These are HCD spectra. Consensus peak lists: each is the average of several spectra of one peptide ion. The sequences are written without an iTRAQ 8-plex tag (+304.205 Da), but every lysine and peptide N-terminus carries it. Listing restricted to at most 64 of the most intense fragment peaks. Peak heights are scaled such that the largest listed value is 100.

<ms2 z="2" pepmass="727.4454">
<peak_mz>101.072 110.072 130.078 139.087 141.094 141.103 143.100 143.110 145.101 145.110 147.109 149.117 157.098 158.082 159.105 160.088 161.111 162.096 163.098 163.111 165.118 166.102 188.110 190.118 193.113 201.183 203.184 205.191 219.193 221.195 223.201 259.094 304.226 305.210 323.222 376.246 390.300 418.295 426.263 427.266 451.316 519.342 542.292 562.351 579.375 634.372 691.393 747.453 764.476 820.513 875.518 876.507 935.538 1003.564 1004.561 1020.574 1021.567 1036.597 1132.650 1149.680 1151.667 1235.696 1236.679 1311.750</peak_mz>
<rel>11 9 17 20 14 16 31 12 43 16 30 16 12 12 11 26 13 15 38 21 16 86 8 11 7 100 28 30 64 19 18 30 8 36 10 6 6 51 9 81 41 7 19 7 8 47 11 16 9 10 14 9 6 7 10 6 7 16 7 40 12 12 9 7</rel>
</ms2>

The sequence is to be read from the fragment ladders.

With m/z 727.4454 and charge 2+, the precursor has a neutral mass of 1452.876 Da.

With water plus a proton (19.018) as the starting point, the y ladder from the C-terminus reads:
y1 451.316: +432.298 = K(+304.21)
y2 579.375: +128.059 = Q
y4 820.513: +241.138 = a gap that may be L/I + Q (this step gives no order)
y5 935.538: +115.025 = D
y6 1036.597: +101.059 = T
From the end of the y ladder to the whole peptide (MH+): 417.29 = L/I with the terminal +304.21

In the b series, reading runs from the N-terminus and begins at a proton (1.007):
b1 418.295: +417.288 = L/I with the terminal +304.21
b2 519.342: +101.047 = T
b3 634.372: +115.030 = D
b4 747.453: +113.081 = L/I
b5 875.518: +128.065 = Q
b6 1003.564: +128.046 = Q
Delta (MH+ - H2O - last b): 432.31 = K(+304.21)

The peptide in the match is LTDLQQK, at 1452.876 Da by calculation. Caveat: nothing in these steps tells L from I.

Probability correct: 99%
Peak identities:
101.07 → Q immonium
305.21 → cleaved tag
390.30 → a1
418.30 → b1
451.32 → y1
519.34 → b2
562.35 → y2-17
579.38 → y2
634.37 → b3
747.45 → b4
820.51 → y4
875.52 → b5
876.51 → b5 13C
935.54 → y5
1003.56 → b6
1036.60 → y6